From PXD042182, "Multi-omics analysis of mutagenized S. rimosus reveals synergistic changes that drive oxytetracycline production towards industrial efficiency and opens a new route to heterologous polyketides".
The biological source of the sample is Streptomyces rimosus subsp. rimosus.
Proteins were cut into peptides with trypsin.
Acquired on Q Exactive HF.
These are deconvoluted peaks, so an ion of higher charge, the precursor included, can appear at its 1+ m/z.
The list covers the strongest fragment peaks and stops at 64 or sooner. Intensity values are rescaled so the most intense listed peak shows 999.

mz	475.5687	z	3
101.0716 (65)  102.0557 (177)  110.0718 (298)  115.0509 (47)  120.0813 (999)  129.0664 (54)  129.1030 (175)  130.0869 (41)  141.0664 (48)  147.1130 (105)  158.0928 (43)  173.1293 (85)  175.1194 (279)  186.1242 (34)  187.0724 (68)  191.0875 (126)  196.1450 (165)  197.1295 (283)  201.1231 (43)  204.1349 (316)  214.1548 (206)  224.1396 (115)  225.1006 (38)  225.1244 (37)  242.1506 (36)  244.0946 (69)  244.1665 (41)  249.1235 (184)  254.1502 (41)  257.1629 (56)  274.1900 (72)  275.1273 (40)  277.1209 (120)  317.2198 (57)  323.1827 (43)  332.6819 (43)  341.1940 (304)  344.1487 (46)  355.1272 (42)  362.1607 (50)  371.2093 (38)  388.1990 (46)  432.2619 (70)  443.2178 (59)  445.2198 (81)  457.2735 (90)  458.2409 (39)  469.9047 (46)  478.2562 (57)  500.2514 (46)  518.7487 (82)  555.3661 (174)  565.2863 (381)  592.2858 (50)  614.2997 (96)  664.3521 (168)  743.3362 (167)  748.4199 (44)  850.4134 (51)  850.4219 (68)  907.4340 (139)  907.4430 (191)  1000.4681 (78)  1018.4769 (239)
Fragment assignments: 147.1130 [y1+], 204.1349 [y2+], 341.1940 [y3+], 478.2562 [y4+], 565.2863 [y5+], 664.3521 [y6+], 332.6819 [y6++], 850.4134 [y8+], 907.4340 [y9+], 518.7487 [y10++], 592.2858 [y11++], 242.1506 [b2+], 129.1030 [y1-H2O+], 130.0869 [y1-NH3+], 186.1242 [y2-H2O+], 323.1827 [y3-H2O+], 388.1990 [y7-H2O++], 445.2198 [y9-H2O++], 1018.4769 [y10-H2O+], 224.1396 [b2-H2O+], 225.1244 [b2-NH3+], 371.2093 [b3-H2O+], 500.2514 [b4-H2O+], 614.2997 [b6-H2O+], 743.3362 [b7-H2O+], 101.0716 [a1+], 214.1548 [a2+], 115.0509 [internal-GG], 187.0724 [internal-EG], 225.1006 [internal-SH], 244.0946 [internal-EGG], 249.1235 [internal-FE-CO], 275.1273 [internal-HH], 277.1209 [internal-FE], 344.1487 [internal-SHH-H2O], 362.1607 [internal-SHH], 102.0557 [imm E], 110.0718 [imm H], 120.0813 [imm F]
Ranking:
* QLFEGGEVSHHGK, high, 99%
PTMs: none
Molecular formula: C62H93N19O20
Mass error: -0.1 ppm
Share of listed intensity explained: 70%
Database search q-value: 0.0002
Measured neutral mass: 1423.684 Da
Residues the ladder does not order: Q1-L2, G6-E7